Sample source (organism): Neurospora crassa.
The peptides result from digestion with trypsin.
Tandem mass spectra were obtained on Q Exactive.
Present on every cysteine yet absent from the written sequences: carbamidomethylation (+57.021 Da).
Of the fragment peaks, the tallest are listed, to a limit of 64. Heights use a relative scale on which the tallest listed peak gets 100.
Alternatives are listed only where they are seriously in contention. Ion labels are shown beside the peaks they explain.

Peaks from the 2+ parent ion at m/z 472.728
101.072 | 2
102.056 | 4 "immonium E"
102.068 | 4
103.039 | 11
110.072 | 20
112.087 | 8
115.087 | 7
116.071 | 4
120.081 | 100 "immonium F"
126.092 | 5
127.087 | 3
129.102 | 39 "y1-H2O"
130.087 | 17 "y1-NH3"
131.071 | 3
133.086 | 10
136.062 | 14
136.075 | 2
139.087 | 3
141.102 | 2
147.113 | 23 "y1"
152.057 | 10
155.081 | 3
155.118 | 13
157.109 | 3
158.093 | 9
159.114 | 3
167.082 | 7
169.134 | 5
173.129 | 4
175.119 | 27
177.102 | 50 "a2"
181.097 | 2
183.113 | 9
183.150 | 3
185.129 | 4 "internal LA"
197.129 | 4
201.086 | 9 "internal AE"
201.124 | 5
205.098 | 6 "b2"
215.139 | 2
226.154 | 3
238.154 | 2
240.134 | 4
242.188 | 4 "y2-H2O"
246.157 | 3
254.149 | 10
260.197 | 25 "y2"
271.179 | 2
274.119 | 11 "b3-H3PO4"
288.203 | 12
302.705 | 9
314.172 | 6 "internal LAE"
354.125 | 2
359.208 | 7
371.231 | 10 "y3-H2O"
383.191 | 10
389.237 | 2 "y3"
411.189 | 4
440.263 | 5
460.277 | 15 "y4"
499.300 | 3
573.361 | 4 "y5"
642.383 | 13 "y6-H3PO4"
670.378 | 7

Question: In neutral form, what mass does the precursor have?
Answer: The neutral mass is 943.441 Da, from (m/z − 1.00728) × 2.

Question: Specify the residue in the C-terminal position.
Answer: Lysine [K].

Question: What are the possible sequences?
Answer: GFS[+79.9663]LAELK
P(correct): 99%

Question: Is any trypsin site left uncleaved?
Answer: None were missed.

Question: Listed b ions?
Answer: b2.